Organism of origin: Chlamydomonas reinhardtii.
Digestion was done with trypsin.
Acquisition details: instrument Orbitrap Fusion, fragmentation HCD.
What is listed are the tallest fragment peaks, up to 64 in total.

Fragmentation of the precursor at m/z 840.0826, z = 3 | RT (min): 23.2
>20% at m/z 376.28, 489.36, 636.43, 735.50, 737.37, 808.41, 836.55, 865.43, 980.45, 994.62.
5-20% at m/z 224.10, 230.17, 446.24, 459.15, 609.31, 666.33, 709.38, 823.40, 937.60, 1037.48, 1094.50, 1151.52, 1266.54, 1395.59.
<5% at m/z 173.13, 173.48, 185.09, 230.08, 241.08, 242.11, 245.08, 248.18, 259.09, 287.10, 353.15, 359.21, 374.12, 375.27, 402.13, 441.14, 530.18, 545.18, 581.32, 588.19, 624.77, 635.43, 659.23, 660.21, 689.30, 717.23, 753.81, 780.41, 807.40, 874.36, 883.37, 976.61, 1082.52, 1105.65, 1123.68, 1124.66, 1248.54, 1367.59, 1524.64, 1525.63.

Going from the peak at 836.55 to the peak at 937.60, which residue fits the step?
A residue mass of 101.05, that of threonine (T), matches the observed gap of 101.05.

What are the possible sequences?
[+229.1629]-ESYGAAGN[+0.9840]GGGDEEGTTVFIK[+229.1629]
Reliability: 99%
Alternatives: none found

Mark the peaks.
230.08 GN[+0.9840]G internal, 230.17 cleaved tag, 241.08 EE-H2O internal, 245.08 DE internal, 259.09 EE internal, 287.10 GN[+0.9840]GG internal, 359.21 b1, 374.12 DEE internal, 376.28 y1, 446.24 b2, 489.36 y2, 581.32 a3, 609.31 b3, 636.43 y3, 666.33 b4, 709.38 a5, 735.50 y4, 737.37 b5, 780.41 a6, 808.41 b6, 836.55 y5, 865.43 b7, 937.60 y6, 976.61 y7-H2O, 980.45 b8, 994.62 y7, 1037.48 b9, 1094.50 b10, 1105.65 y8-H2O, 1151.52 b11, 1248.54 b12-H2O, 1266.54 b12, 1367.59 a13, 1395.59 b13, 1524.64 b14

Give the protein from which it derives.
RRM domain-containing protein (CHLRE_06g275100v5, A0A2K3DNK6), residues 329 to 349.

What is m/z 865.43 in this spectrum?
m/z 865.43: b7, the first 7 residues (ESYGAAG), charge 1+.